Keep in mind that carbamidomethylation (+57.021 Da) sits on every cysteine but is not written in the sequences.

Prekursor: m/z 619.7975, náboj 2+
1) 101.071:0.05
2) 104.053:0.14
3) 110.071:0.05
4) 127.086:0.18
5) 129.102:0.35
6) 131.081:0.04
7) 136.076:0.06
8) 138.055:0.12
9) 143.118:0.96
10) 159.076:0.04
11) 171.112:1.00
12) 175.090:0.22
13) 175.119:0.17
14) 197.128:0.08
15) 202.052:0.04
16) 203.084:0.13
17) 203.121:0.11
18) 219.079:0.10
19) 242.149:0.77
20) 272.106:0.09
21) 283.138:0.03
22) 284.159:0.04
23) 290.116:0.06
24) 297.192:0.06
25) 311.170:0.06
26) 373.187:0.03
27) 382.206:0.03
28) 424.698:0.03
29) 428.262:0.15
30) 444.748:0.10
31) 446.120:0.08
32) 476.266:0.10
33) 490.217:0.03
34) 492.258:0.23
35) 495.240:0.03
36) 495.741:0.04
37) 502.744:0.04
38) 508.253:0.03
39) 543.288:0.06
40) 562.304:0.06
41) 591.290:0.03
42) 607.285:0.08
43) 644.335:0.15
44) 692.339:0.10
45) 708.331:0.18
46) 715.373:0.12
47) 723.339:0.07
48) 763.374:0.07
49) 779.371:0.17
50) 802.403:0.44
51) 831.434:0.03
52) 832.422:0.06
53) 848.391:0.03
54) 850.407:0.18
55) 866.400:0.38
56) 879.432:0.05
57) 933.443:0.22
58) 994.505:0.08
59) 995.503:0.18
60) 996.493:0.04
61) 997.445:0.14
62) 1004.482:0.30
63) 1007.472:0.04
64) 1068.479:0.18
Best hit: AVAMSATDGLM[Oxidation]R
ID confidence: 0.99
Monoisotopic mass: 1237.5795 Da
Bond coverage: 8 of 11
Neutral mass: 1237.580 Da
Labelled peaks:
m/z 171.11: b2
m/z 143.12: a2
m/z 242.15: b3
m/z 802.40: y8-CH4SO
m/z 866.40: y8
m/z 1004.48: y10-CH4SO
m/z 492.26: y4
m/z 175.09: internal AM-CO
m/z 933.44: y9-CH4SO
m/z 708.33: y6
m/z 1068.48: y10
m/z 779.37: y7
m/z 175.12: y1
m/z 644.34: y6-CH4SO
m/z 428.26: y4-CH4SO
m/z 104.05: Imm-M
m/z 997.45: y9
m/z 203.08: internal AM
m/z 715.37: y7-CH4SO
m/z 219.08: internal MS
m/z 272.11: internal AMS-H2O
m/z 607.29: y5
m/z 543.29: y5-CH4SO
m/z 290.12: internal AMS
m/z 159.08: internal SA
m/z 131.08: internal SA-CO
m/z 424.70: y8-H2O^2
m/z 848.39: y8-H2O
m/z 490.22: y9-H2O^2
m/z 373.19: b4

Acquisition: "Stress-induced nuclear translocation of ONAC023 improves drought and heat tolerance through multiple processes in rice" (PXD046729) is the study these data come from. Sample origin: Oryza sativa. Recorded for this sample: strain: Zhonghua 11 (japonica); material: seedlings; extract: anti-FLAG immunoprecipitation, in-gel trypsin digest. Source instrument: LTQ Orbitrap Velos.